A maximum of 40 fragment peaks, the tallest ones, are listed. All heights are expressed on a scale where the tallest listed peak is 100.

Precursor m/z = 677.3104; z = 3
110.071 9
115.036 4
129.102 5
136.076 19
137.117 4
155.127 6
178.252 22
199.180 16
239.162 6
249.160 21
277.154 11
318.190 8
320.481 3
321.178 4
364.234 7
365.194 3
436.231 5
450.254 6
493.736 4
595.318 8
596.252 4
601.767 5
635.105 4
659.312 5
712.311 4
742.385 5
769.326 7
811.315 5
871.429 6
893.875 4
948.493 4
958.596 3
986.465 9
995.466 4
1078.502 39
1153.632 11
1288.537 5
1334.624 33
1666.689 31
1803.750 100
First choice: IIHEDGYSEDEC[Carbamidomethyl]K[Label:13C(6)15N(2)]QYK[Label:13C(6)15N(2)] (99%)
Elemental formula: C74[13C]12H128N18[15N]4O32S
Calculated mass: 2028.9070 Da
Bonds covered: 9 of 15
Protein match: Guanine nucleotide-binding protein G(i) subunit alpha-3 (GNAI3, P08754)
Residues: 55-70
Protein's organism: Homo sapiens
Precursor neutral mass: 2028.909 Da
Order not shown by the fragments: D5-Y7, S8-E9, C12-Q14
Annotation: Imm-H (110.071) | Imm-Y (136.076) | y1-H2O (137.117) | y1 (155.127) | a2 (199.180) | y2 (318.190) | b3 (364.234) | y7++ (493.736) | y9++ (601.767) | y5 (742.385) | y12++ (769.326) | y6 (871.429) | y14-NH3++ (893.875) | y7 (986.465) | b11 (1288.537) | y13 (1666.689) | y14 (1803.750)

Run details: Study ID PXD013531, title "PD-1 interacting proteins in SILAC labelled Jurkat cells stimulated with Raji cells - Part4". The sample was taken from Homo sapiens. Sample conditions: strain: Jurkat T cells with heavy-labelled Raji B cells; material: PD-1-OST affinity-purified complexes from cell lysate; extract: Strep-Tactin affinity purification. The digest was prepared with trypsin. Source instrument: Orbitrap Fusion Lumos. The software merged each recognised isotope cluster into one peak at charge 1.